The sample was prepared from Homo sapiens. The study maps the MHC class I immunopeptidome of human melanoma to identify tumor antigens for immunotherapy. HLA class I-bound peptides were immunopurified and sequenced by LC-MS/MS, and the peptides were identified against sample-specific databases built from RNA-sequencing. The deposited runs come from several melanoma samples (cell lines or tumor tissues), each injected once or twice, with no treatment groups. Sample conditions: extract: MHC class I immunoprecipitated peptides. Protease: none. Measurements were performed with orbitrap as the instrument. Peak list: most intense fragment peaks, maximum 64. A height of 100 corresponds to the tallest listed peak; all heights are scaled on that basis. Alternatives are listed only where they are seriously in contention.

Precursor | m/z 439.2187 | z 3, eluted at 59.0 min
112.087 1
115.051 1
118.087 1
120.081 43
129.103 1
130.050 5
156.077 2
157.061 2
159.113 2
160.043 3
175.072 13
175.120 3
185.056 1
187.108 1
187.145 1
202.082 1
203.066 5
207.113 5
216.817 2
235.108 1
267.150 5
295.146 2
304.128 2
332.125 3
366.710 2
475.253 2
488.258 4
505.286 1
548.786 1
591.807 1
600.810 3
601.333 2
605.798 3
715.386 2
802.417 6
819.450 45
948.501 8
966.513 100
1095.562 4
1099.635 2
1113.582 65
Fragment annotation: y1 175.120 | y4 505.286 | y6(2+) 366.710 | y7 819.450 | y8 966.513 | y9 1113.582 | y10(2+) 600.810 | b2 203.066 | y4-NH3 488.258 | y6-NH3 715.386 | y7-NH3 802.417 | y8-H2O 948.501 | y9-H2O 1095.562 | y9-NH3(2+) 548.786 | y10-H2O(2+) 591.807 | b2-H2O 185.056 | b3-H2O 332.125 | a2 175.072 | int. SN 202.082 | int. SF-CO 207.113 | int. SF 235.108 | int. FF-CO 267.150 | int. FF 295.146 | immonium R-NH3 112.087 | immonium F 120.081
Proposed peptides:
1. DSFFSNISRSR [confident]
PTMs: none; Formula: C56H86N18O19; Theoretical neutral mass: 1314.6317 Da; Explained intensity: 91%; Measured neutral mass: 1314.634 Da